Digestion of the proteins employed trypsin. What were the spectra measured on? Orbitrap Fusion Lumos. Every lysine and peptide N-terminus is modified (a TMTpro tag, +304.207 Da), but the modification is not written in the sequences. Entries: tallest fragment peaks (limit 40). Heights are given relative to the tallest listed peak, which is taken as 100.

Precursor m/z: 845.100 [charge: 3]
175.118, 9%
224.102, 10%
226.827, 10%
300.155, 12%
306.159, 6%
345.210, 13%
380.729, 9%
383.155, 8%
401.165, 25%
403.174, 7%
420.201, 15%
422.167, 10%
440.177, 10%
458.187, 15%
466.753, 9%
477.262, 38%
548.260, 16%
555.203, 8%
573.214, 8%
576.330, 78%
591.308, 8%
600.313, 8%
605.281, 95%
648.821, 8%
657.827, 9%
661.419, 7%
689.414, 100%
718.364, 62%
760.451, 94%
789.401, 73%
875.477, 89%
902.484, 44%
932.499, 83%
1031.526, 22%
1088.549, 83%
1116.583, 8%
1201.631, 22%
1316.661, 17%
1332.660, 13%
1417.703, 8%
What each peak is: y1 = 175.118, int(LAD) = 300.155, y2 = 306.159, int(PSTD) = 401.165, y3-NH3 = 403.174, y3 = 420.201, b2 = 477.262, y4 = 548.260, b3 = 576.330, y5 = 605.281, a4 = 661.419, b4 = 689.414, y6 = 718.364, b5 = 760.451, y7 = 789.401, b6 = 875.477, y8 = 902.484, b7 = 932.499, y9 = 1031.526, y10 = 1088.549, b9 = 1116.583, y11 = 1201.631, y12 = 1316.661, b11 = 1332.660, y13 = 1417.703
Matches:
#1 GDVLADGPSTDLGELALGQNMR 99%
Modified residues: only the fixed ones | Theoretical neutral mass: 2532.2815 Da | Observed mass: 2532.278 Da